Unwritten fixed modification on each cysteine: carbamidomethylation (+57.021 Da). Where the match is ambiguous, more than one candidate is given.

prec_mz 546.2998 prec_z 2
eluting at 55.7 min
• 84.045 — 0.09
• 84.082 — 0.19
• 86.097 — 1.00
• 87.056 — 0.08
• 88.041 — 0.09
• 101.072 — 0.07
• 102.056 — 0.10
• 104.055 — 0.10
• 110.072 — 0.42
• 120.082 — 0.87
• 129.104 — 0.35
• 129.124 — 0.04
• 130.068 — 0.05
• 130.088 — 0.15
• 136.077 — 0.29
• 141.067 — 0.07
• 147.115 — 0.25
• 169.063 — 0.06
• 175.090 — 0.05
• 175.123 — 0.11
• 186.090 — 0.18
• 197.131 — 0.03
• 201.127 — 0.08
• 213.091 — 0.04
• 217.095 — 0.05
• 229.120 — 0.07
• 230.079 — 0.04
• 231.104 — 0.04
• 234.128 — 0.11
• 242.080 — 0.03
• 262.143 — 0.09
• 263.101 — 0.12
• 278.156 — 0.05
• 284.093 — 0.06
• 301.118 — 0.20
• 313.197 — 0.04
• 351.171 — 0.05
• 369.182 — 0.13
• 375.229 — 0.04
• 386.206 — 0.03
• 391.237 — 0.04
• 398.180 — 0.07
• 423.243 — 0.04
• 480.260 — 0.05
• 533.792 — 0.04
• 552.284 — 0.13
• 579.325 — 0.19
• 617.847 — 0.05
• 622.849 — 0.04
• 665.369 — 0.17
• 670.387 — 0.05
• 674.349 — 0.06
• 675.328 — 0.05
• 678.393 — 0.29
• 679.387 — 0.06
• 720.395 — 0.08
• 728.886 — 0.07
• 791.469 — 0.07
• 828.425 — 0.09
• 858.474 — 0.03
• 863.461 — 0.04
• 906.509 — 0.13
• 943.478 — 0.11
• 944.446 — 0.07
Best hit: ANDLVSTLMK
Assignment confidence: confident
Competing matches: none
Modifications: none
Chemical formula: C46H82N12O16S
Calculated mass: 1090.5692 Da
Explained intensity: 42%
Bond coverage: 6 of 9
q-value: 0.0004
Source protein: Unconventional myosin-Ie (MYO1E, Q12965)
Position in protein: 569-578
Species: Homo sapiens
Measured neutral mass: 1090.585 Da
Specificity: one end was not made by the enzyme
Order not shown by the fragments: A1-N2, S6-L8
Ions assigned:
• 84.045 — 0.09 [?]
• 84.082 — 0.19 [imm. K-NH3]
• 86.097 — 1.00 [imm. L/I]
• 87.056 — 0.08 [imm. N]
• 88.041 — 0.09 [imm. D]
• 101.072 — 0.07 [?]
• 102.056 — 0.10 [?]
• 104.055 — 0.10 [imm. M]
• 110.072 — 0.42 [?]
• 120.082 — 0.87 [?]
• 129.104 — 0.35 [y1-H2O+]
• 129.124 — 0.04 [?]
• 130.068 — 0.05 [?]
• 130.088 — 0.15 [y1-NH3+]
• 136.077 — 0.29 [?]
• 141.067 — 0.07 [?]
• 147.115 — 0.25 [y1+]
• 169.063 — 0.06 [b2-NH3+]
• 175.090 — 0.05 [?]
• 175.123 — 0.11 [?]
• 186.090 — 0.18 [b2+]
• 197.131 — 0.03 [?]
• 201.127 — 0.08 [?]
• 213.091 — 0.04 [?]
• 217.095 — 0.05 [?]
• 229.120 — 0.07 [?]
• 230.079 — 0.04 [?]
• 231.104 — 0.04 [?]
• 234.128 — 0.11 [?]
• 242.080 — 0.03 [?]
• 262.143 — 0.09 [?]
• 263.101 — 0.12 [?]
• 278.156 — 0.05 [y2+]
• 284.093 — 0.06 [b3-NH3+]
• 301.118 — 0.20 [b3+]
• 313.197 — 0.04 [?]
• 351.171 — 0.05 [?]
• 369.182 — 0.13 [?]
• 375.229 — 0.04 [?]
• 386.206 — 0.03 [?]
• 391.237 — 0.04 [?]
• 398.180 — 0.07 [?]
• 423.243 — 0.04 [?]
• 480.260 — 0.05 [?]
• 533.792 — 0.04 [?]
• 552.284 — 0.13 [?]
• 579.325 — 0.19 [y5+]
• 617.847 — 0.05 [?]
• 622.849 — 0.04 [?]
• 665.369 — 0.17 [?]
• 670.387 — 0.05 [?]
• 674.349 — 0.06 [?]
• 675.328 — 0.05 [?]
• 678.393 — 0.29 [y6+]
• 679.387 — 0.06 [?]
• 720.395 — 0.08 [?]
• 728.886 — 0.07 [?]
• 791.469 — 0.07 [?]
• 828.425 — 0.09 [?]
• 858.474 — 0.03 [?]
• 863.461 — 0.04 [?]
• 906.509 — 0.13 [y8+]
• 943.478 — 0.11 [?]
• 944.446 — 0.07 [?]

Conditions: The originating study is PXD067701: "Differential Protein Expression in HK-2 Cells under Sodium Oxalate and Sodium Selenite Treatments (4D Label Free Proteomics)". The material is from Homo sapiens. Conditions of this sample: strain: HK-2; material: cells. Peptides were produced with trypsin as the protease. For these measurements the instrument was Q Exactive and fragmentation was done by HCD.